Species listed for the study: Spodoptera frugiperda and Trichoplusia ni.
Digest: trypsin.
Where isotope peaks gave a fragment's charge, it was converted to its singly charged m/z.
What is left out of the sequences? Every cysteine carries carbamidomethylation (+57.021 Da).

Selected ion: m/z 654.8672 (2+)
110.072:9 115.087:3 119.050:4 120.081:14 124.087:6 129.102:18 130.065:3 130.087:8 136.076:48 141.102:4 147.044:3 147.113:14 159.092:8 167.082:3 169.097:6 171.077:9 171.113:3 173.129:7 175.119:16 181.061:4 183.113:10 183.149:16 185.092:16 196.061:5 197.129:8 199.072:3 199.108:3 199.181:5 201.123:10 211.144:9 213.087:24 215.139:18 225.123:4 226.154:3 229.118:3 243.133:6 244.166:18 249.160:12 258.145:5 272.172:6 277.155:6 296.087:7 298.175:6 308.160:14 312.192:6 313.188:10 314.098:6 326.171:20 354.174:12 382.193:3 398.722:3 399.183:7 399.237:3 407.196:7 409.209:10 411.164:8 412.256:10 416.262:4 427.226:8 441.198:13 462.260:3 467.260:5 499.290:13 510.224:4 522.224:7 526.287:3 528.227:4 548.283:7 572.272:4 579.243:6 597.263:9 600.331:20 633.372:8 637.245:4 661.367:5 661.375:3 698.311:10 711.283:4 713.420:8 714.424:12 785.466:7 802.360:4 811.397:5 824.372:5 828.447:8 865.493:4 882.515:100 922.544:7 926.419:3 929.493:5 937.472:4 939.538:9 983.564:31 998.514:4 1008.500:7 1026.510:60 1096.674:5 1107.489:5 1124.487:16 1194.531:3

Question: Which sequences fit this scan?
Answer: DPITPANAILQR (0.99)

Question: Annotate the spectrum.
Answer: 175.119 = y1, 185.092 = a2, 213.087 = b2, 298.175 = a3, 308.160 = b3-18, 312.192 = internal PIT, 326.171 = b3, 399.237 = y3-17, 409.209 = b4-18, 412.256 = internal NAIL, 416.262 = y3, 467.260 = internal PANAI, 714.424 = y6, 785.466 = y7, 865.493 = y8-17, 882.515 = y8, 983.564 = y9

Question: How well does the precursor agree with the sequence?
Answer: m/z (calc) = 654.8672; error = +0.1 ppm.

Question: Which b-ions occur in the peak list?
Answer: b2 and b3.

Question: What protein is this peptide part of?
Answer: Guanine nucleotide-binding protein-like 3 homolog (LOC118281266, A0A2H1W0I7, Spodoptera frugiperda), residues 347 to 358.

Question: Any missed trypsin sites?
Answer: No.